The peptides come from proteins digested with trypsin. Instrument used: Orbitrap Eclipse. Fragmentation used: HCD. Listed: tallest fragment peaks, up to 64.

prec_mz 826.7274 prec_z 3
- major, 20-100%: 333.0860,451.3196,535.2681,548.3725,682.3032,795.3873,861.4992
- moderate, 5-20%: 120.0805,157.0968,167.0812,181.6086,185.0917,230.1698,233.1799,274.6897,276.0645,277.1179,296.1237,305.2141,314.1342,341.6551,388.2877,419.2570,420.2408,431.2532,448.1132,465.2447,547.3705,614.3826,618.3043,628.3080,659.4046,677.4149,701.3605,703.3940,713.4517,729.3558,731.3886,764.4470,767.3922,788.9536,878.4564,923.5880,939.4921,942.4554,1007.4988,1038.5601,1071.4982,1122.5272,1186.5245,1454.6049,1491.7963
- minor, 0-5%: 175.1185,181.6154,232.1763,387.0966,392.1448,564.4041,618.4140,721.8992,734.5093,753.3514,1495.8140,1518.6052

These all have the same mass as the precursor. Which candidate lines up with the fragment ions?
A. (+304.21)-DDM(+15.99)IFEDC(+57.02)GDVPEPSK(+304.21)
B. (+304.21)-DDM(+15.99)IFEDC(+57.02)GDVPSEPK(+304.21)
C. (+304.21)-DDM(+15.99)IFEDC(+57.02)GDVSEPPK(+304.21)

Choice B ((+304.21)-DDM(+15.99)IFEDC(+57.02)GDVPSEPK(+304.21)). Matched b and y fragment ions: 12 for A, 15 for B and 13 for C.

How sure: 0.99
Matched peaks: [(548.3725, "y2"), (451.3196, "y1"), (795.3873, "b4"), (682.3032, "b3"), (861.4992, "y5"), (535.2681, "b2"), (333.0860, "int DC(+57.02)G"), (305.2141, "intact tag"), (120.0805, "immonium F"), (296.1237, "int PSE-18"), (167.0812, "int PS-18"), (942.4554, "b5"), (731.3886, "b4-64"), (274.6897, "y2(2+)"), (767.3922, "a4"), (1071.4982, "b6"), (764.4470, "y4"), (618.3043, "b3-64"), (1454.6049, "b10-64"), (1122.5272, "b7-64"), (659.4046, "y3-18"), (185.0917, "int PS"), (420.2408, "b1"), (878.4564, "b5-64"), (276.0645, "int DC(+57.02)"), (448.1132, "int DC(+57.02)GD"), (1007.4988, "b6-64"), (277.1179, "int FE"), (677.4149, "y3"), (1186.5245, "b7"), (157.0968, "int PS-28"), (314.1342, "int PSE"), (431.2532, "y5(2+)"), (1518.6052, "b10"), (392.1448, "int FED")]